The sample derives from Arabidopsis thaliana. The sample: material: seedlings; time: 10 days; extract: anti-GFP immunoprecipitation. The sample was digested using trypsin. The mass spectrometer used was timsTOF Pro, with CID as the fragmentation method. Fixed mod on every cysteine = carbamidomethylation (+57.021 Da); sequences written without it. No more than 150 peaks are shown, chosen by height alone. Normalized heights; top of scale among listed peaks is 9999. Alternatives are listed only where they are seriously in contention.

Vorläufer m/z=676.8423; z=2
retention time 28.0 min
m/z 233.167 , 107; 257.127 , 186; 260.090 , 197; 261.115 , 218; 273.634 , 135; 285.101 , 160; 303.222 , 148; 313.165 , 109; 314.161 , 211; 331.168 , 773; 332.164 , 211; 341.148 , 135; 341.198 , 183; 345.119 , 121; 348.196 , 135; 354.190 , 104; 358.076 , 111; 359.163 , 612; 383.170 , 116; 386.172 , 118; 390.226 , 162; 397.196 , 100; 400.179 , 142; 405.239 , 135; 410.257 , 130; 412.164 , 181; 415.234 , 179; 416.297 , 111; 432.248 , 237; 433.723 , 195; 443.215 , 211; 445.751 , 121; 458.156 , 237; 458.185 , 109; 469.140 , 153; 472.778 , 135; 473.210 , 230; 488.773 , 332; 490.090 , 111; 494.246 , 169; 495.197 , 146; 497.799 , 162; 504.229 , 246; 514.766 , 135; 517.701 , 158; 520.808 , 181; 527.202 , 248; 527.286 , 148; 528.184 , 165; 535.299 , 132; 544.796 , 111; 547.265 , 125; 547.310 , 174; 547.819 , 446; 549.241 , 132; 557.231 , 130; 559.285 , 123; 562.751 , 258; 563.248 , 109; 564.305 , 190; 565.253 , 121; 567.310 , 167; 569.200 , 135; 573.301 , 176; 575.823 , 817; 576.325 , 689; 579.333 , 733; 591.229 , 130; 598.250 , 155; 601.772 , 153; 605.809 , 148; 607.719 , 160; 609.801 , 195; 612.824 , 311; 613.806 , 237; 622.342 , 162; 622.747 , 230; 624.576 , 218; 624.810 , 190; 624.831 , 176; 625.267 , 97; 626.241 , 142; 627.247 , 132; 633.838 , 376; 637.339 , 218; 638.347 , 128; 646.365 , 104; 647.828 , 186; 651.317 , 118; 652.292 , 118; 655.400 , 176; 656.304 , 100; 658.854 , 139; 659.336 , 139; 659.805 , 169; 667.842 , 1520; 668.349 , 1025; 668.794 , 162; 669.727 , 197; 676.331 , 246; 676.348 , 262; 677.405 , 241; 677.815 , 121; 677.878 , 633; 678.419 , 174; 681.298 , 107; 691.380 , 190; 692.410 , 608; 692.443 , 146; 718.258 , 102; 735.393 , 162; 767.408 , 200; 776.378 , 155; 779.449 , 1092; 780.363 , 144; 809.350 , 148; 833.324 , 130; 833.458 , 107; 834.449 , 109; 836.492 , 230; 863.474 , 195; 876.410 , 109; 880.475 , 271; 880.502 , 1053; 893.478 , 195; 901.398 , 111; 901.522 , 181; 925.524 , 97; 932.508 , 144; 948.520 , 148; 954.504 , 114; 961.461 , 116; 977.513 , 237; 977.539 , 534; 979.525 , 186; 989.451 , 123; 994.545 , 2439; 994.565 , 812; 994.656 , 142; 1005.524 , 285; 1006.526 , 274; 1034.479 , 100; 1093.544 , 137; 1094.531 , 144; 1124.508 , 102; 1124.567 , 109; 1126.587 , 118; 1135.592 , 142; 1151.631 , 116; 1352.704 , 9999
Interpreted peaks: y2 +KR 303.222; y4 +FE 579.333; y5 +L 692.410; y6 +S 779.449; y6²⁺ 390.226; y7 +T 880.502; y8 +N 994.545; y9²⁺ +V 547.310; y10²⁺ +G 575.823; b3 +SDG 260.090; b4 +V 359.163; b5 +N 473.210; y3-NH3 415.234; y7-NH3 863.474; y7-NH3²⁺ 432.248; y8-NH3 977.513; y8-H2O²⁺ 488.773; y10-NH3²⁺ 567.310; y11-NH3²⁺ 624.810; b4-H2O 341.148; b6-NH3 557.231; p-H2O²⁺ 667.842; p 1352.704; int. SLF 348.196; int. DGVN 386.172; y10²⁺ M+1 576.325; p-H2O²⁺ M+1 668.349
Peptide call: SDGVNTSLFEKR
Probability: 99%
Not ruled out: none
Elemental formula: C57H93N17O21
Calculated monoisotopic mass: 1351.6732 Da
Explained intensity: 52%
Cleavages seen: 8 of 11
Order not shown by the fragments: S1-D2, F9-E10, K11-R12